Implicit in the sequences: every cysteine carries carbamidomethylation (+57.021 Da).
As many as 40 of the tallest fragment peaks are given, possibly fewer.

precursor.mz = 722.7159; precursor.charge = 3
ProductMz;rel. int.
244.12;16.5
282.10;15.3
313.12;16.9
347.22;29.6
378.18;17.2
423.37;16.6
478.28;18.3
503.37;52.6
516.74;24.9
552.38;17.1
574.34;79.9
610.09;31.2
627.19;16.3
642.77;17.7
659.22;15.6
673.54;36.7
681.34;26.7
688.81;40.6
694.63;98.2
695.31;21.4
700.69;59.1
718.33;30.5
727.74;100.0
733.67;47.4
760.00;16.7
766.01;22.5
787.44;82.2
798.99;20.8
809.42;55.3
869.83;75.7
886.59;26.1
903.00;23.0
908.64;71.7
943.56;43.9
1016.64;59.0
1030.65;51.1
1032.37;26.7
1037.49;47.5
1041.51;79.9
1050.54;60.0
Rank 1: KLQQELEFLEVQEEYIK (99%)
Molecular formula: C99H156N22O32; Backbone bonds with an ion: 8 of 16; Source protein: 26S proteasome regulatory subunit 6B (Psmc4, P54775); Residues: 46-62; Organism: Mus musculus; Residues whose order the peaks leave open: K1-E5, L6-F8, Y15-K17
Matched peaks: y3 at 423.37; y4 at 552.38; b5 at 627.19; y5 at 681.34; b13-18^2+ at 798.99; y6 at 809.42; y7 at 908.64; b8 at 1016.64; y8 at 1037.49

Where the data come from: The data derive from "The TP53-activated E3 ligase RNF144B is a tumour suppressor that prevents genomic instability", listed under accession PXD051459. Source organism: Mus musculus. Sample details: material: oncogene-expressing (E1A, HRas G12V) mouse embryonic fibroblasts; genotype: Rnf144b knockdown (shRNA); medium: DMEM with 10% FBS. The peptides result from digestion with trypsin. MS/MS on Orbitrap Eclipse, fragmentation by HCD. Low-resolution MS/MS; allow 0.5 m/z on fragment masses.